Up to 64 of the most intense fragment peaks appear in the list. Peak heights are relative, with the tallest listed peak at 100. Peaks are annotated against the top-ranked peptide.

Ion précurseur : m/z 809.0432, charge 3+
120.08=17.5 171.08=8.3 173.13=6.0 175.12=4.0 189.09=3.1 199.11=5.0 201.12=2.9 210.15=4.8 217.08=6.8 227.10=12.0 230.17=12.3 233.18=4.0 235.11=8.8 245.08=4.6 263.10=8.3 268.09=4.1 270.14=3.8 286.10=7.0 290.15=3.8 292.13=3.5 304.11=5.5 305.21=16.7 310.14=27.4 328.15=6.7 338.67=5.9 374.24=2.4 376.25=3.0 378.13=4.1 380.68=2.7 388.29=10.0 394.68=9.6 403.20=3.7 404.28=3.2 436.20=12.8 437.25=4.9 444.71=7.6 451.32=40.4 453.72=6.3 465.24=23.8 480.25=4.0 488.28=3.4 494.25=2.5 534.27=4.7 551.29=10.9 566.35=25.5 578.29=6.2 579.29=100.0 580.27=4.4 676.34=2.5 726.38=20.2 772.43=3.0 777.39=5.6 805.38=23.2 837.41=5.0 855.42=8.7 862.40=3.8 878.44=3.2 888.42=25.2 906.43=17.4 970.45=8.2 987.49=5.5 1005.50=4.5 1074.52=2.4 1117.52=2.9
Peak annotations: y1 (451.32), y2 (566.35), y3 (726.38), y4 (855.42), y5 (970.45), y6 (1117.52), b1 (465.24), b2 (579.29), b3 (676.34), b4 (805.38), b5 (906.43), b6 (1005.50), y4-H2O (837.41), b5-H2O (888.42), b6-H2O (987.49), b7-H2O (1074.52), a1 (437.25), a2 (551.29), a4 (777.39), a5 (878.44), int ST-H2O (171.08), int TV-CO (173.13), int ST (189.09), int PE-CO (199.11), int TV (201.12), int TD (217.08), int PE (227.10), int DF-CO (235.11), int DE (245.08), int DF (263.10), int STD-H2O (286.10), int STD (304.11), int PET-H2O (310.14), int PET (328.15), int DFD (378.13), immonium F (120.08), intact tag (305.21)
Putative IDs:
1) [TMTpro]-C[Carbamidomethyl]NPETVSTDFDEC[Carbamidomethyl]DK[TMTpro] - 0.99
Formula: C88[13C]14H159N21[15N]4O38S2
Calculated monoisotopic mass: 2424.1070 Da
Error: +0.3 ppm
Cleavages seen: 12 of 14
Source protein: Carbamoyl-phosphate synthase [ammonia], mitochondrial (Cps1, P07756)
Protein positions: 1015-1029
Precursor neutral mass: 2424.108 Da
Order taken from the database: S7-D9

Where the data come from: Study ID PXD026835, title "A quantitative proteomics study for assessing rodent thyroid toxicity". Taxon: Rattus norvegicus. Male Wistar rats were fed the direct thyroid toxicant propylthiouracil or the indirect toxicant phenytoin at two doses for 2 or 4 weeks, or 4 weeks plus 2 weeks recovery, with vehicle-diet controls, to study thyroid toxicity by multi-omics. Liver and thyroid proteomes were measured in TMTpro 16-plex mixes, each combining treatment groups, controls and a pooled reference. The runs here are the two fractions of one liver TMT mix. The digesting enzyme was trypsin. The mass spectrometer used was Q Exactive HF, with HCD as the fragmentation method.